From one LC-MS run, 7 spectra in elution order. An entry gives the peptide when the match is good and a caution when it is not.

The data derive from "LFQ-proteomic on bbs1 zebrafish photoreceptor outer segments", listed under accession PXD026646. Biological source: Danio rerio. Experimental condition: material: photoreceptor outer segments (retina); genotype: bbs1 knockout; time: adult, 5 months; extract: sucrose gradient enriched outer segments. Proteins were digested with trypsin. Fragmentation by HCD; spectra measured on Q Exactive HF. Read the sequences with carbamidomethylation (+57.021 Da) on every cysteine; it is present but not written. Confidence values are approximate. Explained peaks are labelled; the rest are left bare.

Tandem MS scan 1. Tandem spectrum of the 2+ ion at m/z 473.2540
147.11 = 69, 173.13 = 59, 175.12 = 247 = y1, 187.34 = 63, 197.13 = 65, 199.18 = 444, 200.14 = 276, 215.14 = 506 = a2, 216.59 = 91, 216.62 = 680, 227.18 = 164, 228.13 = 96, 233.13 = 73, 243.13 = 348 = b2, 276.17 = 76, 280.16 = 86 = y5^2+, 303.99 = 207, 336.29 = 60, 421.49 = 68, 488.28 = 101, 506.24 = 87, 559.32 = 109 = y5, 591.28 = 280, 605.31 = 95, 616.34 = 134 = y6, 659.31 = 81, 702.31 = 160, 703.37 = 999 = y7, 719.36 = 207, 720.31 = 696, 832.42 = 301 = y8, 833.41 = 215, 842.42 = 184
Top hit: IESGPSSIR
Conf.: fairly high
Calculated monoisotopic mass: 944.4927 Da
Error: +0.8 ppm
Species: Danio rerio

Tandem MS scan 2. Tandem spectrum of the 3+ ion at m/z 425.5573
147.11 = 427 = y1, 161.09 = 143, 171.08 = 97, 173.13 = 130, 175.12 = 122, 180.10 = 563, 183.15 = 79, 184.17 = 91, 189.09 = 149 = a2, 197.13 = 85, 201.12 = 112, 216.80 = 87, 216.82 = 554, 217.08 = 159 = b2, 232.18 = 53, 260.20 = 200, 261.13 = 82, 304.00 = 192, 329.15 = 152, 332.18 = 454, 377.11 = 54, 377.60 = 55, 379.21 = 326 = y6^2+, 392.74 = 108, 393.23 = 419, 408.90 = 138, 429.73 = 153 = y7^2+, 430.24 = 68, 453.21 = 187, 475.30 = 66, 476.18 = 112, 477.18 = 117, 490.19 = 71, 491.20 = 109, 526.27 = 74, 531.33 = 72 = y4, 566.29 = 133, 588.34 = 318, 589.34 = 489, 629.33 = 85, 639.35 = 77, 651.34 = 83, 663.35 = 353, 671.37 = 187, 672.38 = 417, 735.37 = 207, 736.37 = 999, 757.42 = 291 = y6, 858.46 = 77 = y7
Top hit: TDSLTPEEVRK
Conf.: medium

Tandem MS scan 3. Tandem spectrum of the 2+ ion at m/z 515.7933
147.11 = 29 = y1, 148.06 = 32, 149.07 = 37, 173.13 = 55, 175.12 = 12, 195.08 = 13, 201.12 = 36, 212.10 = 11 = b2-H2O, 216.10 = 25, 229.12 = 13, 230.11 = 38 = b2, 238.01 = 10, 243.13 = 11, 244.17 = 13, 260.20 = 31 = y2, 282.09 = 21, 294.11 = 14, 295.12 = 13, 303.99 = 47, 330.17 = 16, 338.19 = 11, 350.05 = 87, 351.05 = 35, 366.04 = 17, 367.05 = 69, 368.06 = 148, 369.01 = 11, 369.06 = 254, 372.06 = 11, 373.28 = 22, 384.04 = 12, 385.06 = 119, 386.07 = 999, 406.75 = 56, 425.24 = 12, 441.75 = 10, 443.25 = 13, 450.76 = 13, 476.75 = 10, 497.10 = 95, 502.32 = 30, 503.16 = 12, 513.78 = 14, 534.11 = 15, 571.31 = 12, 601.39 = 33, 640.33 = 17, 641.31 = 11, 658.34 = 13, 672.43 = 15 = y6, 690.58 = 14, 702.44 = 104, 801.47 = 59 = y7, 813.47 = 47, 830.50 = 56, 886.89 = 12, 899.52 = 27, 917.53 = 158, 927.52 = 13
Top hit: TQEEVLALK
Conf.: low
Apparently also in the isolation window: ISQTVEIIK (2+, m/z 515.81): 201.12 b2 | 373.28 y3 | 502.32 y4 | 601.39 y5 | 658.34 b6 | 702.44 y6 | 830.50 y7 | 917.53 y8

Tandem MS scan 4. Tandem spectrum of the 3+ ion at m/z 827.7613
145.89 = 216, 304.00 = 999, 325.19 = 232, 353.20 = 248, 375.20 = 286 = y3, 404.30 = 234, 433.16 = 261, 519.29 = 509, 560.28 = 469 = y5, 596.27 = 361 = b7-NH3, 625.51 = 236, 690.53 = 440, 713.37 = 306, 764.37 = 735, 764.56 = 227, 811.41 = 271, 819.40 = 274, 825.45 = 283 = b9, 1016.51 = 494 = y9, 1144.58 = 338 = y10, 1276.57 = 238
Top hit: GAAVENAVIPASSAVQTQNINANNK
Conf.: low

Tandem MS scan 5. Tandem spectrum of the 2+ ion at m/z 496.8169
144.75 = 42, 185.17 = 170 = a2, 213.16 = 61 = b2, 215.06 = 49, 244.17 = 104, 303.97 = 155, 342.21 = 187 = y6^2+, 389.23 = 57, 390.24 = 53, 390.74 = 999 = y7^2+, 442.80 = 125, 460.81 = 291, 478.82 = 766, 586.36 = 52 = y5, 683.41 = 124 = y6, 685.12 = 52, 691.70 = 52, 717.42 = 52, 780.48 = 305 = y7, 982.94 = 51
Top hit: IVPPQGILR
Conf.: medium

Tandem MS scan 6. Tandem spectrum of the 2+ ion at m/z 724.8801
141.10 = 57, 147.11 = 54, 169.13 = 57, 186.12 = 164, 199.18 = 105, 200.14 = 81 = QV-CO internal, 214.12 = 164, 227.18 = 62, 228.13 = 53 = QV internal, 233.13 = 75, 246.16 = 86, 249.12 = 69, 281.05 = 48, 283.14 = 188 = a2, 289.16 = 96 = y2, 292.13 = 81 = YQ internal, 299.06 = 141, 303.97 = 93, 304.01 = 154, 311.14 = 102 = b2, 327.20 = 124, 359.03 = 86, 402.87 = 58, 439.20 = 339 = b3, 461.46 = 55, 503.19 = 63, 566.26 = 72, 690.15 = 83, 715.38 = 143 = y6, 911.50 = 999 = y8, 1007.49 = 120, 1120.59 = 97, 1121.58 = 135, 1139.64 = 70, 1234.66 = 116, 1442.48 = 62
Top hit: FYQVPVPLTDNR
Conf.: fairly high
Calculated monoisotopic mass: 1447.7460 Da
Error: -0.2 ppm
Species: Danio rerio

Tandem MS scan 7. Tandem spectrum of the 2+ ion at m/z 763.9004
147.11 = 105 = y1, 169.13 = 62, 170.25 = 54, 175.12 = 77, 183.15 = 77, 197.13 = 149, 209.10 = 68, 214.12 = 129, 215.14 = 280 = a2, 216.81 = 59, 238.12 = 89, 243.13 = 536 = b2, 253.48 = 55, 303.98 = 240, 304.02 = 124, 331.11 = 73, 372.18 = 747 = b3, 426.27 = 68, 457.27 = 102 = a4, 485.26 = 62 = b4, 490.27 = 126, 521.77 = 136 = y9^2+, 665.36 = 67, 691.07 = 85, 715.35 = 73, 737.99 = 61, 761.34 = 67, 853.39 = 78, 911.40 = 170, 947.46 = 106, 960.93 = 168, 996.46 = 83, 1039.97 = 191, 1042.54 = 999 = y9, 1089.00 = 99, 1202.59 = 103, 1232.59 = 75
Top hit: IEEIPLDQVDLDK
Conf.: low